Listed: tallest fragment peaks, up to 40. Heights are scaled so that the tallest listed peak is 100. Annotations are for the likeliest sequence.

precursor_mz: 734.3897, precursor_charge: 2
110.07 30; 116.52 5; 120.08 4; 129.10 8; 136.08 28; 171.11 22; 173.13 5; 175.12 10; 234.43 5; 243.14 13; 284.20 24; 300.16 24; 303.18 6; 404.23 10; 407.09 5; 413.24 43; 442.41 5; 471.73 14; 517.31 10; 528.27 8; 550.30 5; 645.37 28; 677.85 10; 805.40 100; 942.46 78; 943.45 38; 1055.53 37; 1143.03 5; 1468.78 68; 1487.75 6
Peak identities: y1 +R (175.12), y3 +GA (303.18), y4 +T (404.23), y5 +L (517.31), y6 +Q (645.37), y7 +C[Carbamidomethyl] (805.40), y8 +H (942.46), y8(2+) (471.73), y9 +I (1055.53), y9(2+) (528.27), y12(2+) +GLE (677.85), b2 +IG (171.11), b3 +L (284.20), b4 +E (413.24), internal-LE (243.14), internal-GLE (300.16), immonium H (110.07)
Top hit: IGLEIHC[Carbamidomethyl]QLTGAR
Confidence: 99%
Other possibilities: none in contention
Chemical formula: C62H106N20O19S; Precursor error: -1.0 ppm; Intensity explained: 71%; Cleavages seen: 11 of 12; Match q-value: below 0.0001; Protein's organism: Nitrososphaera viennensis; Observed mass: 1466.765 Da; Residues whose order the peaks leave open: G11-A12

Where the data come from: The biological source of the sample is Nitrososphaera viennensis EN76. Biomass filtered, bead-beating lysis, TRIzol protein extraction, methanol/acetone wash, in-solution Lys-C/trypsin digestion, desalting; 0.5 µg peptides on EASY-Spray C18, label-free DDA HCD on Q Exactive Plus. Sample conditions: strain: EN76; material: cells; treatment: copper limitation (TETA chelator); time: 13 days; extract: TRIzol protein extract. Digestion of the proteins employed trypsin. Spectrometer: Q Exactive Plus. Charge deconvolution was applied to those fragments whose charge was readable.